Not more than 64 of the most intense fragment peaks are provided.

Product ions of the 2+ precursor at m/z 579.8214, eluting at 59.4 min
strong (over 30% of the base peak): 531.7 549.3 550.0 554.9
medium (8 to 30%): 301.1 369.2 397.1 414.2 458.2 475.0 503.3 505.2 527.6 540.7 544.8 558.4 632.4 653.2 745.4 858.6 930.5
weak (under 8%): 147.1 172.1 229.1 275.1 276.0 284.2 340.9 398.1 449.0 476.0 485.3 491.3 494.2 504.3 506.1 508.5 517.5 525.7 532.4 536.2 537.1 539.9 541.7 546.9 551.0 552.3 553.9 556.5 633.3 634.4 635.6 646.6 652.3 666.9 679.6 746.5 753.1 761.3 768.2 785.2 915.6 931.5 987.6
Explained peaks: 147.1 -> y1, 172.1 -> b1, 275.1 -> y2, 284.2 -> b2-NH3, 301.1 -> b2, 397.1 -> b3-NH3, 398.1 -> b3-NH3 isotope, 414.2 -> b3, 503.3 -> y4, 632.4 -> y5, 633.3 -> y5 isotope, 745.4 -> y6, 746.5 -> y6 isotope, 858.6 -> y7, 987.6 -> y8
Candidate peptides: {"[+43.0058]-QELLEEVKK": "90%"}
Modified residues: carbamylation on the N-terminus | Calculated mass: 1157.6292 Da | Precursor error: -0.8 ppm | Intensity explained: 19% | Cleavages seen: 7 of 8 | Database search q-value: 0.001 | Species: Homo sapiens | Residues the ladder does not order: E6-V7

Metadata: Taxonomy: Homo sapiens. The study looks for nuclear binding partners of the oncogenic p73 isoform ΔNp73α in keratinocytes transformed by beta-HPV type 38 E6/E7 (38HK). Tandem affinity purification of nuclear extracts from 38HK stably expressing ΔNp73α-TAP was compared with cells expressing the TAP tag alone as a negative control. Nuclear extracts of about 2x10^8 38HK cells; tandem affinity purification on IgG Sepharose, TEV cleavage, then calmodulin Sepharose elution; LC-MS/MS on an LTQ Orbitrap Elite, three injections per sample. Conditions of this sample: strain: 38HK (HPV38 E6/E7-transformed keratinocytes); material: nuclear protein extract; extract: tandem affinity purification (IgG then calmodulin). enzyme=trypsin. Mass spectrometer LTQ Orbitrap Elite, fragmentation CID. Fragment m/z values are accurate only to about 0.5.